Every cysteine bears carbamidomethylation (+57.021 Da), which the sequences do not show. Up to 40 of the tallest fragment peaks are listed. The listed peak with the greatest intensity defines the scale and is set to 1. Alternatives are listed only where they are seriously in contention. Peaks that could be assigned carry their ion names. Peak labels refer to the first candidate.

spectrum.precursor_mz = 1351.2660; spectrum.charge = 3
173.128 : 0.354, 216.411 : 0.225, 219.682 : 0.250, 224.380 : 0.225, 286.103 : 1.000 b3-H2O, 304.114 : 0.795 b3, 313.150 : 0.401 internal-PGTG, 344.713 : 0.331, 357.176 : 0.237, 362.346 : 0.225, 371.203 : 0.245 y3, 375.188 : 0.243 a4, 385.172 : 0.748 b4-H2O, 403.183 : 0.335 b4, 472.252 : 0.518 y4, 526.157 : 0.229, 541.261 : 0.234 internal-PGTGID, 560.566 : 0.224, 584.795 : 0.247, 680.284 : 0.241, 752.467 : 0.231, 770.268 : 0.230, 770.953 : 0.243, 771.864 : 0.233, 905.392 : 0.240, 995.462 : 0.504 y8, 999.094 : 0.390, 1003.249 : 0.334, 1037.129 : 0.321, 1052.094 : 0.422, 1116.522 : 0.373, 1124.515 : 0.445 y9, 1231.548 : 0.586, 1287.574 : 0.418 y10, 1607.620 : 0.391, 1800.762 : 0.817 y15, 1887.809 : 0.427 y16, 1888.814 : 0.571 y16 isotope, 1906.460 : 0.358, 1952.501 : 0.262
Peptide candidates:
* SDTVAPGTGIDLEFDADVQTMSPEASEYETCYVTSHK as its M+1 isotope (0.90)
Molecular formula: C172H260N42O67S2 | Source protein: Cleavage stimulation factor subunit 1 (CSTF1, Q05048) | Protein positions: 72-108 | Residues whose order the peaks leave open: S1-T3, A5-M21, P23-E27, T30-V33, S35-K37

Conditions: Sample origin: Homo sapiens. Conditions of this sample: clinical group: histologically normal; time: adult; material: pancreas; extract: basic reversed-phase peptide fractionation; method: basic reversed-phase fractionation, LTQ Orbitrap Elite; fraction: 03. Cleavage enzyme: trypsin. Fragmentation | HCD.